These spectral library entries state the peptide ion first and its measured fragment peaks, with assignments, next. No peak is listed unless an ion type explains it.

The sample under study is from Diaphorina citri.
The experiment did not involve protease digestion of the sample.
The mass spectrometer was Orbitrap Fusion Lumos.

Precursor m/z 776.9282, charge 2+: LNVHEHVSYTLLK
110.071: 28 [H immonium] / 129.102: 39 [y1-H2O] / 130.086: 18 [y1-NH3]
136.075: 8 [Y immonium] / 147.113: 44 [y1] / 215.139: 6 [int TL]
228.134: 51 [b2] / 237.135: 9 [int VH] / 242.186: 9 [y2-H2O]
260.196: 48 [y2] / 267.108: 15 [int HE] / 366.175: 8 [int VHE]
373.280: 14 [y3] / 436.267: 19 [a4] / 458.734: 13 [b8^2]
464.261: 24 [b4] / 474.328: 13 [y4] / 531.261: 15 [b9-H2O^2]
540.267: 14 [b9^2] / 565.308: 8 [a5] / 581.785: 100 [b10-H2O^2]
590.790: 46 [b10^2] / 593.302: 32 [b5] / 613.829: 53 [y10^2]
637.391: 7 [y5] / 638.324: 20 [b11-H2O^2] / 647.333: 18 [b11^2]
663.365: 24 [y11^2] / 702.367: 12 [a6] / 703.874: 6 [b12^2]
720.386: 15 [y12^2] / 724.425: 29 [y6] / 730.363: 27 [b6]
767.925: 12 [parent-H2O^2] / 768.423: 13 [parent-H2O^2 13C] / 801.437: 7 [a7]
812.398: 6 [b7-NH3] / 823.493: 19 [y7] / 829.431: 35 [b7]
898.452: 8 [b8-H2O] / 916.465: 11 [b8] / 960.551: 48 [y8]
1061.517: 9 [b9-H2O] / 1079.524: 10 [b9] / 1089.593: 38 [y9]
1162.562: 30 [b10-H2O] / 1180.571: 15 [b10] / 1226.651: 24 [y10]
1275.646: 17 [b11-H2O] / 1293.657: 16 [b11] / 1406.739: 10 [b12]
Confidence: 99%

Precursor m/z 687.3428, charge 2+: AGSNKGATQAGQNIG
101.071: 41 [a2] / 129.066: 34 [b2] / 189.123: 32 [y2]
200.139: 100 [int NI-CO] / 228.134: 65 [int NI] / 230.113: 23 [int TQ]
243.108: 37 [int QN] / 257.124: 34 [int QAG] / 300.129: 57 [int GQN]
371.165: 35 [int AGQN] / 399.198: 30 [b9-H2O^2] / 408.204: 34 [b9^2]
413.214: 37 [y4-H2O] / 435.210: 18 [b10-NH3^2] / 441.209: 27 [b5-NH3]
443.722: 29 [b10^2] / 458.236: 34 [b5] / 472.232: 31 [b11^2]
515.255: 29 [b6] / 527.255: 20 [b12-H2O^2] / 536.264: 41 [b12^2]
542.260: 18 [y6-NH3] / 584.281: 21 [b13-H2O^2] / 584.772: 45 [b13-NH3^2]
586.293: 81 [b7] / 593.284: 63 [b13^2] / 649.825: 46 [b14^2]
669.330: 37 [b8-H2O] / 797.388: 28 [b9-H2O] / 798.378: 29 [b9-NH3]
815.399: 98 [b9] / 868.426: 20 [b10-H2O] / 869.411: 28 [b10-NH3]
886.437: 80 [b10] / 926.440: 20 [b11-NH3] / 943.460: 58 [b11]
1071.516: 50 [b12] / 1168.536: 20 [b13-NH3] / 1185.558: 62 [b13]
Confidence: 99%

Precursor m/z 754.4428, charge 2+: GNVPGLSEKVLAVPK
129.102: 31 [y1-H2O] / 147.113: 8 [y1] / 155.045: 6 [b2-NH3]
155.081: 6 [int PG] / 171.113: 7 [int GL] / 172.071: 63 [b2]
201.123: 3 [int LS] / 226.155: 15 [y2-H2O] / 243.146: 9 [a3]
244.165: 95 [y2] / 268.166: 5 [int PGL] / 271.140: 13 [b3]
343.233: 6 [y3] / 484.239: 4 [int PGLSE] / 538.295: 4 [b6]
570.853: 3 [y11^2] / 612.331: 6 [int PGLSEK] / 619.379: 100 [y12^2]
668.914: 7 [y13^2] / 970.596: 10 [y9] / 981.534: 4 [b10]
1140.702: 7 [y11] / 1165.657: 6 [b12] / 1237.750: 37 [y12]
1264.725: 12 [b13]
Confidence: 99%